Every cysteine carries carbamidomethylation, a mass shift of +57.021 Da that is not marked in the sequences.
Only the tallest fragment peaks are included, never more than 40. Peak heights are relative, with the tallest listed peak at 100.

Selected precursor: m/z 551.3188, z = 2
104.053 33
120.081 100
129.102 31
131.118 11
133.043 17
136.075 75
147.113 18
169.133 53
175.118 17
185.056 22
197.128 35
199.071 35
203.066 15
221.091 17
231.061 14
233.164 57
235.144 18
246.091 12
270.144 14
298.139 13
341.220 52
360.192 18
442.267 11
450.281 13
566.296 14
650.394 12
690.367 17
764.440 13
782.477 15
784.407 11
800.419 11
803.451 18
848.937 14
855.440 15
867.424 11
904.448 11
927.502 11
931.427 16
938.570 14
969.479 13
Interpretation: YGVNLLTPPK (confident)
PTMs: none
Molecular formula: C52H84N12O14
Mass error: +0.0 ppm
Bond coverage: 6 of 9
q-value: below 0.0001
Neutral mass: 1100.623 Da
Residues the ladder does not order: N4-L6
Peak assignments: 147.113 (y1); 341.220 (y3); 442.267 (y4); 782.477 (y7); 938.570 (y9); 221.091 (b2); 129.102 (y1-18); 136.075 (imm Y)

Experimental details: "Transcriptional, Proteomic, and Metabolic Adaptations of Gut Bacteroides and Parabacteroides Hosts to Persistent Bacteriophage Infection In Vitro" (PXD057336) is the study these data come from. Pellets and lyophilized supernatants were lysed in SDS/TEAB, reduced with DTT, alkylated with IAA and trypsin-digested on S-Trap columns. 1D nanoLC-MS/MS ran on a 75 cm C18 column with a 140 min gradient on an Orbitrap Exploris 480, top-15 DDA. Proteins were digested with trypsin. Instrument: Orbitrap Exploris 480 (fragmentation by HCD).